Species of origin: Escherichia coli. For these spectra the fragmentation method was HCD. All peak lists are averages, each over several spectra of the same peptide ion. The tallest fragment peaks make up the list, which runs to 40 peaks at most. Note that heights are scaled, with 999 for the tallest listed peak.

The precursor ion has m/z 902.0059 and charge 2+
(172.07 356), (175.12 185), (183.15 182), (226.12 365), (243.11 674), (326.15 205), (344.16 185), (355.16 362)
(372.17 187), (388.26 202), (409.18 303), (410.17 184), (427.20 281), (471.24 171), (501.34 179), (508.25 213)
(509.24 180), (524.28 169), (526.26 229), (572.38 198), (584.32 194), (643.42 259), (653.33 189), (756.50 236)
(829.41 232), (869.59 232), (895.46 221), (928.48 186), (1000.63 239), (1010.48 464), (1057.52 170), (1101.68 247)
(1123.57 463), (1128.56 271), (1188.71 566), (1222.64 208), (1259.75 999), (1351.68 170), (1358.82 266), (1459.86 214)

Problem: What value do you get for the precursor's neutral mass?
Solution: Multiplying (m/z − 1.00728) by 2 gives a neutral mass of 1801.997 Da.

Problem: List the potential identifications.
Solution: NGATTVASTMIIAALAGIK
Probability: 99%

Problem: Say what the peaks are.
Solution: b2 172.07, b3 243.11, b4-H2O 326.15, b4 344.16, y4 388.26, b5-H2O 427.20, y5 501.34, b6-H2O 526.26, y6 572.38, y7 643.42, y8 756.50, y9 869.59, y10 1000.63, y11 1101.68, y12 1188.71, y13 1259.75, y14 1358.82, y15 1459.86

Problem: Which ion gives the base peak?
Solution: The peak at m/z 1259.75 comes from y13, that is, the last 13 residues (ASTMIIAALAGIK), charge 1+.

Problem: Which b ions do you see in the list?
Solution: b2, b3 and b4.

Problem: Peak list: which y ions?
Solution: y4, y5, y6, y7, y8, y9, y10, y11, y12, y13, y14 and y15.

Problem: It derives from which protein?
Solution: Pseudouridine-5'-phosphate glycosidase (psuG, P33025), residues 108 to 126.